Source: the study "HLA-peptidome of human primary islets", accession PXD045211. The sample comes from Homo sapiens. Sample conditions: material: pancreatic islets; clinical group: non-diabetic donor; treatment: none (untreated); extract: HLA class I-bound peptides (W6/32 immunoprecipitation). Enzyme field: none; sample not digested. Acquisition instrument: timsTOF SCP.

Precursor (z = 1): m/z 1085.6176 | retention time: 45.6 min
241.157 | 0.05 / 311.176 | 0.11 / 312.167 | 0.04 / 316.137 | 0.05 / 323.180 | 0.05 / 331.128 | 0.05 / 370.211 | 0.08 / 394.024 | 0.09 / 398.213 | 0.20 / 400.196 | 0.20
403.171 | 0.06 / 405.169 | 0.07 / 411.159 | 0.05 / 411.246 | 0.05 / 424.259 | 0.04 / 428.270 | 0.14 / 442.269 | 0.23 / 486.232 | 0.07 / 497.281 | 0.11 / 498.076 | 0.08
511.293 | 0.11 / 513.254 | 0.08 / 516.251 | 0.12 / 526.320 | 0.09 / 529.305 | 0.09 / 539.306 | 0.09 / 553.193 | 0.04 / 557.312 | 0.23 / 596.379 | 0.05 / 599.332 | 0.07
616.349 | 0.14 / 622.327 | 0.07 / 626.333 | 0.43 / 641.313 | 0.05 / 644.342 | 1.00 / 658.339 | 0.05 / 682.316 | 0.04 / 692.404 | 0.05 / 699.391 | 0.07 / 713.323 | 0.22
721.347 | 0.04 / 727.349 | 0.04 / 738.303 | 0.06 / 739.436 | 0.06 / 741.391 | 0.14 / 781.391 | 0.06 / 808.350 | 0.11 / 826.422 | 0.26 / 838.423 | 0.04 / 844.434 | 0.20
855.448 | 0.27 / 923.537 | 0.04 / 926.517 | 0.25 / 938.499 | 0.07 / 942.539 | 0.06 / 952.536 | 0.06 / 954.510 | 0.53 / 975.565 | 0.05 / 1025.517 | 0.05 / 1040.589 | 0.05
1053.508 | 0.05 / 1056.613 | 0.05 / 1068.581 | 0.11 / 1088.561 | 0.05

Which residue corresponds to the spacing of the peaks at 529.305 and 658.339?
A gap of 129.034 fits glutamate (E), residue mass 129.043.

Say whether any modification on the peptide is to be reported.
None.

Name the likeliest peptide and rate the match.
KLWESPNVL (firm, 99%)

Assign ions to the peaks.
b5 (644.342), b8 (954.510), b5-H2O (626.333), b7 (855.448), y7-H2O (826.422), a8 (926.517), b4 (557.312), y4 (442.269), y7 (844.434), a5 (616.349), b3 (428.270), b6 (741.391), int LWES (516.251), y5-H2O (511.293), p-NH3 (1068.581), int PNV (311.176), b4-H2O (539.306), y5 (529.305), y6-NH3 (641.313), int WE (316.137), y6 (658.339), y4-H2O (424.259), b7-NH3 (838.423)

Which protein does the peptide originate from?
Intraflagellar transport protein 27 homolog (IFT27, Q9BW83), residues 77 to 85.

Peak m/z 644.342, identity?
Peak at m/z 644.342, assigned b5: the first 5 residues (KLWES), charge 1+.

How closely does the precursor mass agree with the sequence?
Expected m/z 1085.5990; deviation +17.2 ppm.

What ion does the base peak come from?
The ion b5 gives the peak at m/z 644.342; it corresponds to the first 5 residues (KLWES), charge 1+.